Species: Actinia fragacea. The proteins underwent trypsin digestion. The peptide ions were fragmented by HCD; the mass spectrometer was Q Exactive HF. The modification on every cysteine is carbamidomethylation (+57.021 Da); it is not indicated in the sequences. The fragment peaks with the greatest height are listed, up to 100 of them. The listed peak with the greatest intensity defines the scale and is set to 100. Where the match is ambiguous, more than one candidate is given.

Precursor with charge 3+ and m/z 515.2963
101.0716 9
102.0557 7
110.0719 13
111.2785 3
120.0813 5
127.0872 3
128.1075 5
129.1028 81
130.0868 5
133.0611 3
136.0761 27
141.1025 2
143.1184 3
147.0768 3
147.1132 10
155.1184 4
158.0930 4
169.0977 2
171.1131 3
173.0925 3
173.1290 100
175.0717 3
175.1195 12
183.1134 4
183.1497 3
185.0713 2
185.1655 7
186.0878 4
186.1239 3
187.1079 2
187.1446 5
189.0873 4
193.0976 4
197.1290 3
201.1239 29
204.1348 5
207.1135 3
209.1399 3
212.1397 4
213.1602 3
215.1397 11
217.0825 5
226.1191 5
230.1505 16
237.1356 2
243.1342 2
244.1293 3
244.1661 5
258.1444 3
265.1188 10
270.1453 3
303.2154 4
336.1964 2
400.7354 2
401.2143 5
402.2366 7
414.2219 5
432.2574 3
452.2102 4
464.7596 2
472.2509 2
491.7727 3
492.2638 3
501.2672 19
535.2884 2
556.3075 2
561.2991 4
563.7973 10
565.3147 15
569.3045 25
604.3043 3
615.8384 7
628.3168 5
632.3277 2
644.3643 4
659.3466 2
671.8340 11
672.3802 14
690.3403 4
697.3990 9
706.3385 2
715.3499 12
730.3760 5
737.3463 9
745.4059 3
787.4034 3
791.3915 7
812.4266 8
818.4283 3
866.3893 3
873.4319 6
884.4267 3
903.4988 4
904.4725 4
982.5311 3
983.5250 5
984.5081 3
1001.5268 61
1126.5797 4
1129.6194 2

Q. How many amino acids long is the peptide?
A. 13 residues.

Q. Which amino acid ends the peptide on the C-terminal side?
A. Lysine, written K.

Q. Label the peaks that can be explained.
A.
| m/z | ion |
|---|---|
| 147.11 | y1+ +K |
| 303.22 | y2+ +R |
| 432.26 | y3+ +E |
| 561.30 | y4+ +E |
| 690.34 | y5+ +E |
| 791.39 | y6+ +T |
| 904.47 | y7+ +L |
| 1001.53 | y8+ +P |
| 501.27 | y8++ |
| 1129.62 | y9+ +K |
| 565.31 | y9++ |
| 615.84 | y10++ +T |
| 672.38 | y11++ +I |
| 201.12 | b2+ +TV |
| 129.10 | y1-H2O+ |
| 130.09 | y1-NH3+ |
| 983.53 | y8-H2O+ |
| 984.51 | y8-NH3+ |
| 492.26 | y8-H2O++ |
| 556.31 | y9-H2O++ |
| 183.11 | b2-H2O+ |
| 173.13 | a2+ |
| 102.06 | imm E |

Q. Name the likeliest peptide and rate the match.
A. TVITKPLTEEERK - 99%

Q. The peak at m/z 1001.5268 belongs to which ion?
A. m/z 1001.5268, ion y8+, the last 8 residues (PLTEEERK), charge 1+.

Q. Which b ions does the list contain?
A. b2.

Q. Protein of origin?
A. SAP domain-containing ribonucleoprotein-like (LOC116306151, A0A6P8IY28, Actinia tenebrosa), residues 128 to 140.

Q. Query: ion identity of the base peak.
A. The peak at m/z 173.1290 is assigned to a2+, which represents the first 2 residues (TV), charge 1+, minus CO.